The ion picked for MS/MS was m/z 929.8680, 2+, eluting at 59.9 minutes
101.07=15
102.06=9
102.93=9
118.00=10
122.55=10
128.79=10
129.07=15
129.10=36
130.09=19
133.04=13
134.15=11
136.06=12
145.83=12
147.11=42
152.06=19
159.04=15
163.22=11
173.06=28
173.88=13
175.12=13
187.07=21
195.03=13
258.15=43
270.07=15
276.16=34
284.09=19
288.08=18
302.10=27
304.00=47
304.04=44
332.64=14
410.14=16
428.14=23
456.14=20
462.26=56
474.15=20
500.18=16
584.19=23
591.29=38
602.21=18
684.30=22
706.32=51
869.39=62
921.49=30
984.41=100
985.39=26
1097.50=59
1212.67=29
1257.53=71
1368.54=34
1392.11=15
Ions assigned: 147.11 = y1 +K, 276.16 = y2 +E, 462.26 = y4 +SV, 591.29 = y5 +E, 706.32 = y6 +D, 869.39 = y7 +Y, 984.41 = y8 +D, 1097.50 = y9 +L, 1257.53 = y10 +C[+57.0215], 173.06 = b2 +GD, 288.08 = b3 +N[+0.9840], 474.15 = b5 +GE, 129.10 = y1-H2O, 130.09 = y1-NH3, 258.15 = y2-H2O, 684.30 = y11-H2O²⁺, 270.07 = b3-H2O, 456.14 = b5-H2O, 584.19 = b6-H2O, 187.07 = int. GE, 284.09 = int. N[+0.9840]GE-H2O, 302.10 = int. N[+0.9840]GE, 101.07 = Q immonium, 102.06 = E immonium, 133.04 = C(cam) immonium
Sequences that fit:
  GDN[+0.9840]GEQC[+57.0215]LDYDESVEK: 0.98
Modifications: deamidation on N3 and carbamidomethylation on C7
Elemental formula: C74H111N19O35S
Mass error: +0.2 ppm
Explained intensity: 64%
Taxon: Helicobacter cinaedi
Neutral mass: 1857.721 Da

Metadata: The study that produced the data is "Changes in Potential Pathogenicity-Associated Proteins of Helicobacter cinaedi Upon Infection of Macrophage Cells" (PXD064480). Species sampled: Helicobacter cinaedi CCUG 18818 = ATCC BAA-847. Recorded for this sample: strain: ATCC BAA-847. The digesting enzyme was trypsin. Run on Q Exactive HF.